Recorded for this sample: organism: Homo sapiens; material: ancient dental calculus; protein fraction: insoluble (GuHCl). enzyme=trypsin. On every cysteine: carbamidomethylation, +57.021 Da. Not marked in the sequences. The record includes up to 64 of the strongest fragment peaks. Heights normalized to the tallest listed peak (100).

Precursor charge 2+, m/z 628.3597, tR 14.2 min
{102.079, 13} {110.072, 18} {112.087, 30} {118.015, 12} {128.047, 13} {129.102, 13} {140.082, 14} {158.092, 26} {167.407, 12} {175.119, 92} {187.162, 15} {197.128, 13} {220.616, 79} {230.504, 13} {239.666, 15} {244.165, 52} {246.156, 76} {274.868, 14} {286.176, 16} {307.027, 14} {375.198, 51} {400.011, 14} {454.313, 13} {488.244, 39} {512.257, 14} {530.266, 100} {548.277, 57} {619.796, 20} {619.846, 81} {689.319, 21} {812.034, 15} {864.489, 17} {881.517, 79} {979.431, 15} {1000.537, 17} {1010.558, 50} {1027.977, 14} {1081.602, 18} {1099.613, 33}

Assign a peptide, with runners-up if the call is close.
{"RVVVLAQDEAR": "99%"}

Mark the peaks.
y(1) = 175.119, y(2) = 246.156, y(3) = 375.198, y(6) = 689.319, y(9) = 1000.537, y(10) = 1099.613, b(4) = 454.313, b(8) = 881.517, b(9) = 1010.558, b(10) = 1081.602, y(1)-NH3 = 158.092, b(8)-NH3 = 864.489, precursor-NH3^2 = 619.846, imm. R-NH3 = 112.087

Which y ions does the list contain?
y1, y2, y3, y6, y9 and y10.

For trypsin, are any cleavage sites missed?
Cleavage was missed after R1, for a total of 1.

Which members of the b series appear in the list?
b4, b8, b9 and b10.

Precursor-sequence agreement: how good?
The calculated m/z comes out at 628.3595, for an error of +0.3 ppm.